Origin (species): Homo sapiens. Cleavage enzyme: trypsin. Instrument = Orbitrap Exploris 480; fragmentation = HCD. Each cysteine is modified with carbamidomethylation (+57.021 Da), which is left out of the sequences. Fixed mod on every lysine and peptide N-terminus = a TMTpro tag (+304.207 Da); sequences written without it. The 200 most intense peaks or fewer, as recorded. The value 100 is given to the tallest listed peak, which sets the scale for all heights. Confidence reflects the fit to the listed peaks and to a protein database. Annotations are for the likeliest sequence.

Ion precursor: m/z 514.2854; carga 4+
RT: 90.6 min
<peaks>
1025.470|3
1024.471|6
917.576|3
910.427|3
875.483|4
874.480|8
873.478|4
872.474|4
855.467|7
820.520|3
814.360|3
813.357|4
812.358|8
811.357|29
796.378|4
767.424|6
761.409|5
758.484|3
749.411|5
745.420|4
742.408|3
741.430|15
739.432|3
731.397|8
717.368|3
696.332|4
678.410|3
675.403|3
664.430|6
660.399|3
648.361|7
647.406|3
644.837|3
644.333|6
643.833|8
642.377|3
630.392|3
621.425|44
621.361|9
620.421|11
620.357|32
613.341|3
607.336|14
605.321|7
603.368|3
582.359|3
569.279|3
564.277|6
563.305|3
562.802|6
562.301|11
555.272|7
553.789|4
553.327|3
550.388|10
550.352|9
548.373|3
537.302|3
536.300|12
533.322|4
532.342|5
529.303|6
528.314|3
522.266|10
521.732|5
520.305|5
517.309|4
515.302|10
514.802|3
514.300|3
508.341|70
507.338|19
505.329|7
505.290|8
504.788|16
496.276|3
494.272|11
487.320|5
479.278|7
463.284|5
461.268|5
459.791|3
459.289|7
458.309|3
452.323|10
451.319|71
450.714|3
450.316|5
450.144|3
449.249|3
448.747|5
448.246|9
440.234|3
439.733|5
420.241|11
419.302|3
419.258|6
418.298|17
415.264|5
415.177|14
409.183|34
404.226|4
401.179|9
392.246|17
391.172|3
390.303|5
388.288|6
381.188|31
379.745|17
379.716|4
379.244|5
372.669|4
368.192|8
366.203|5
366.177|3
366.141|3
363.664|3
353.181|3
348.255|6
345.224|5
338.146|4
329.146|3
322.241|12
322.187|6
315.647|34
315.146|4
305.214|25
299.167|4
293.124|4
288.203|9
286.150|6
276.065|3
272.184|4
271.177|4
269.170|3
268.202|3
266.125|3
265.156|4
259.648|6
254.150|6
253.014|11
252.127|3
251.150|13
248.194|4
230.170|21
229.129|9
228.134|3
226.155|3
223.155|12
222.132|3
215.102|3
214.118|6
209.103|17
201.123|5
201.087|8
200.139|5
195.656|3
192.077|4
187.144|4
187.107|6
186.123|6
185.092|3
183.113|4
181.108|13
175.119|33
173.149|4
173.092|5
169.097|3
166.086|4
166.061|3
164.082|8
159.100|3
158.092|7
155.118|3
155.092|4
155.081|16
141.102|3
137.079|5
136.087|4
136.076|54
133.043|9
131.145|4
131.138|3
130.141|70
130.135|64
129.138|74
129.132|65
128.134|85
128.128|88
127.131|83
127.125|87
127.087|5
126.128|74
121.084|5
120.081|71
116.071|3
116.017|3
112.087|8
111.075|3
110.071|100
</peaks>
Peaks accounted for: 126.13 is reporter, 127.13 is reporter, 127.13 is reporter, 128.13 is reporter, 128.13 is reporter, 129.13 is reporter, 129.14 is reporter, 130.14 is reporter, 130.14 is reporter, 131.14 is reporter, 131.15 is reporter, 133.04 is C(cam) immonium, 305.21 is intact tag, 392.25 is b1, 451.32 is y1, 452.32 is y1 13C, 459.29 is y6++, 459.79 is y6++ 13C, 461.27 is b2-H2O, 479.28 is b2, 536.30 is b3, 537.30 is b3 13C, 550.39 is y2, 647.41 is y3-NH3, 664.43 is y3, 696.33 is b4, 811.36 is b5, 812.36 is b5 13C, 813.36 is b5 13C2, 814.36 is b5 13C3, 820.52 is y5, 910.43 is b6, 917.58 is y6, 1024.47 is b7, 1025.47 is b7 13C
Proposed sequence: SSGCDVNLPGVNVK
Confidence: very likely, 90%
Mass error: +0.1 ppm; Intensity explained: 40%; Bonds covered: 12 of 13; Species: Homo sapiens